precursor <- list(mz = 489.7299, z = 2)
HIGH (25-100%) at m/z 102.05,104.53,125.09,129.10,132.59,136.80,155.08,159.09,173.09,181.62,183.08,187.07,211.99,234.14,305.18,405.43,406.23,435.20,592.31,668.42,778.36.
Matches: {"EAGEWTASK": "99%"}
Mods: none | Elemental formula: C42H63N11O16 | Calculated monoisotopic mass: 977.4454 Da | Backbone bonds with an ion: 4 of 8 | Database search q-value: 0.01 | Order not shown by the fragments: E1-E4, S8-K9
Peak identities: 592.31 y5, 406.23 y4, 173.09 a2, 187.07 internal GE, 102.05 a1, 159.09 immonium W, 183.08 b2-H2O, 234.14 y2, 305.18 y3, 129.10 y1-H2O

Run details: The origin of the sample is Arabidopsis thaliana. Sample conditions: genotype: DCS1 overexpression (YFP tag); treatment: immunoprecipitation bait DCS1 (YFP tag). Enzymatic digestion was performed using trypsin. The peptide ions were fragmented by HCD; the mass spectrometer was Orbitrap Fusion.